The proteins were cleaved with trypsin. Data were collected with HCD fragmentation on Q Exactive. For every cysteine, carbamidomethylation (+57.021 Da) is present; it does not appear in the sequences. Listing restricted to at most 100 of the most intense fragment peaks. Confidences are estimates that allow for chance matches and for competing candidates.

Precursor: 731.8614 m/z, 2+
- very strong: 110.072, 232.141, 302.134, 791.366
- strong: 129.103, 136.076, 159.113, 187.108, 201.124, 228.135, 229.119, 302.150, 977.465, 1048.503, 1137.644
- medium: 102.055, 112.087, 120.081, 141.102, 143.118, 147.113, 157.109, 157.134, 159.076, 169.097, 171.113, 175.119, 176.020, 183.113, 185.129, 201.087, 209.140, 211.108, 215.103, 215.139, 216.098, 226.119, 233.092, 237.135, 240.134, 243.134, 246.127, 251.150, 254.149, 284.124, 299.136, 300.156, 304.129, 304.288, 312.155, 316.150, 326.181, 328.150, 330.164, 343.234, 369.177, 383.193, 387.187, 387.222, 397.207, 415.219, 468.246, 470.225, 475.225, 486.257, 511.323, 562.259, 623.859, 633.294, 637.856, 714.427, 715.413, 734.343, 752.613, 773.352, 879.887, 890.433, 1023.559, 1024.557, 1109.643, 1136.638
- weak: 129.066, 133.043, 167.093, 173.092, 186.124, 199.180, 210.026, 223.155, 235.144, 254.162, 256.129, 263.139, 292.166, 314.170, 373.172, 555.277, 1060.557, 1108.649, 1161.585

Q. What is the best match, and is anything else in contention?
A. SVDLASVGTASGADGR
How sure: 0.99

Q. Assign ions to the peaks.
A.
112.09	immonium R-NH3
157.11	y1-H2O
159.11	a2
169.10	b2-H2O
175.12	y1
187.11	b2
216.10	int(ASG)
232.14	y2
284.12	b3-H2O
300.16	int(DLA)
302.13	b3
387.19	int(DLAS)
387.22	a4
397.21	b4-H2O
415.22	b4
468.25	b5-H2O
475.23	y5
486.26	b5
555.28	b6-H2O
562.26	y6
633.29	y7
734.34	y8
773.35	y9-H2O
791.37	y9
890.43	y10
977.47	y11
1048.50	y12
1161.59	y13